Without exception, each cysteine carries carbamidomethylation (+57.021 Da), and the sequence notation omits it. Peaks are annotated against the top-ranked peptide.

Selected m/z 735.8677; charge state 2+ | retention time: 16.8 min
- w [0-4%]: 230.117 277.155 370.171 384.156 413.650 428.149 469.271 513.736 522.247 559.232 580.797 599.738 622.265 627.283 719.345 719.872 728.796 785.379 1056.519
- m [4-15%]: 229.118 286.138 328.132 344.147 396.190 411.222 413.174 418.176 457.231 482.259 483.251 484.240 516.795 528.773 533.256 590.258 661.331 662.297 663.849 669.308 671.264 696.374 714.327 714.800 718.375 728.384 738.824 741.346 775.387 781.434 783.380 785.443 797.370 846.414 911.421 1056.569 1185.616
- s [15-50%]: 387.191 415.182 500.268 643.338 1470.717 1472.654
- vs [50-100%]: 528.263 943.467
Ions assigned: 533.256 -> y4, 662.297 -> y5, 775.387 -> y6, 846.414 -> y7, 943.467 -> y8, 1056.569 -> y9, 528.773 -> y9(2+), 1185.616 -> y10, 286.138 -> b3, 415.182 -> b4, 528.263 -> b5, 387.191 -> y3-NH3, 500.268 -> a5, 1470.717 -> prec, 229.118 -> internal VE, 411.222 -> internal ELPA, 457.231 -> internal DVEL, 669.308 -> internal PALEEE
Potential peptides:
1. ADVELPALEEEQK - firm
PTMs: none | Formula: C63H103N15O25 | Calculated monoisotopic mass: 1469.7250 Da | Mass error: -2.8 ppm | Explained intensity: 63% | Backbone bonds with an ion: 7 of 12 | From protein: Chaperone protein HtpG (htpG, B2UP42) | Protein's organism: Akkermansia muciniphila

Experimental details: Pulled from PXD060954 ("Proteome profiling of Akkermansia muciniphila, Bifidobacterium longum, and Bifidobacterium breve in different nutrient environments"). Organism of origin: Akkermansia muciniphila ATCC BAA-835. The sample: strain: ATCC BAA-835; treatment: monoculture; medium: BHI base medium; material: cell pellet; time: 24 h. Protease used: trypsin. Spectra were acquired on timsTOF Pro.